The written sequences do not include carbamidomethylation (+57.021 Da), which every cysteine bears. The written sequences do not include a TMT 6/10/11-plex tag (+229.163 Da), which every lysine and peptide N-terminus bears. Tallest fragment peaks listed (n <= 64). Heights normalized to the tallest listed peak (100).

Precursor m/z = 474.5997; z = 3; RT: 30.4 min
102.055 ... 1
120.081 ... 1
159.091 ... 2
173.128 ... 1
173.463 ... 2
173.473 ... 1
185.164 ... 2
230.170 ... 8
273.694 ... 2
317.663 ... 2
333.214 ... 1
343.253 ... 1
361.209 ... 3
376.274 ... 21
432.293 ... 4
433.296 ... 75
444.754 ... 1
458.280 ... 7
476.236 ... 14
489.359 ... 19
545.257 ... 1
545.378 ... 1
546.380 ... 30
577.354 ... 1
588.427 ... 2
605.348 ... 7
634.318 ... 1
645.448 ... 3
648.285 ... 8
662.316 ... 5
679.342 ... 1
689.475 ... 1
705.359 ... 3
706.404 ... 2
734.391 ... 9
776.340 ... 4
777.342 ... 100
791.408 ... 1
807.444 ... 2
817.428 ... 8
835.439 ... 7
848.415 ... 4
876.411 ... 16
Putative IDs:
* MDWDVLGK - confident
Mods: only the fixed ones | Elemental formula: C59[13C]8H106N12[15N]2O17S | Mass error: -1.2 ppm | Bonds covered: 7 of 7 | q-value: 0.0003 | Source protein: NADH dehydrogenase [ubiquinone] iron-sulfur protein 4, mitochondrial (CTHT_0039340, G0S3Y7) | Location: 129-136
Matched peaks:
777.342  b4+
433.296  y2+
546.380  y3+
376.274  y1+
876.411  b5+
476.236  b2+
230.170  tag ion
662.316  b3+
848.415  a5+
645.448  y4+
361.209  b1+
273.694  y3++
159.091  Imm-W
634.318  a3+
333.214  a1+

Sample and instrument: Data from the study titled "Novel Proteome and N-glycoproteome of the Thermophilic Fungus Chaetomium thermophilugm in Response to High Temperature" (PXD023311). The sample comes from Thermochaetoides thermophila. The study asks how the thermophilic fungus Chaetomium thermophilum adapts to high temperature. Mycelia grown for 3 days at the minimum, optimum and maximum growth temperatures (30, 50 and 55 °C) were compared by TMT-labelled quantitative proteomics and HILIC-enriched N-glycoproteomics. Sample conditions: strain: CGMCC 3.17990; material: mycelium; medium: CCM medium; time: 3 days growth; temperature: 30, 50 and 55 °C mixed in one TMT set; fraction: 6. Proteins were digested with trypsin. Fragmentation was carried out by HCD, with Q Exactive Plus as the instrument.